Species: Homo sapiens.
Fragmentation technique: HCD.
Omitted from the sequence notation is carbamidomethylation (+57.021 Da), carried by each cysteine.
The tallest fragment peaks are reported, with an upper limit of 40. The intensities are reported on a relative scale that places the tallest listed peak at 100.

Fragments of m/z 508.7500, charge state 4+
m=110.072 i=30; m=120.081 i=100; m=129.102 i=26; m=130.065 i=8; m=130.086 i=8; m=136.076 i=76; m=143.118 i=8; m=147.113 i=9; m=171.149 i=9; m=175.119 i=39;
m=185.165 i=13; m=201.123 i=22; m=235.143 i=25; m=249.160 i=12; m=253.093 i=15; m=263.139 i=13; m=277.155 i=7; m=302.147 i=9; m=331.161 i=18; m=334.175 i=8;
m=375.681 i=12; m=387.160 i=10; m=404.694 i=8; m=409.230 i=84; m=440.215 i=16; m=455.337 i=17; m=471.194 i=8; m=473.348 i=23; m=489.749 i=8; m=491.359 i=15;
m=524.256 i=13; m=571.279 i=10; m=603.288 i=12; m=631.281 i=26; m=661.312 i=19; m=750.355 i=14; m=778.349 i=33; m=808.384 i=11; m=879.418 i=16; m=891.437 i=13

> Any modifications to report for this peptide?
Modifications to report: none.

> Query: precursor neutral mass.
2030.971 Da, calculated as (m/z − 1.00728) × 4.

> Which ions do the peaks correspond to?
y1 (175.119); y3 (409.230); y4 (524.256); y5 (661.312); y5++ (331.161); y6 (808.384); y6++ (404.694); y7 (879.418); y7++ (440.215); y8++ (489.749); y9++ (571.279); b3 (387.160); b5 (631.281); b6 (778.349); b7 (891.437); a5 (603.288); a6 (750.355); YV-CO internal (235.143); LY-CO internal (249.160); HD internal (253.093); YV internal (263.139); LY internal (277.155); YVA internal (334.175); AFHD internal (471.194); imm(H) (110.072); imm(F) (120.081); imm(Y) (136.076)

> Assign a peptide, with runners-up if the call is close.
DDRPFFLYVAFHDPHR, firm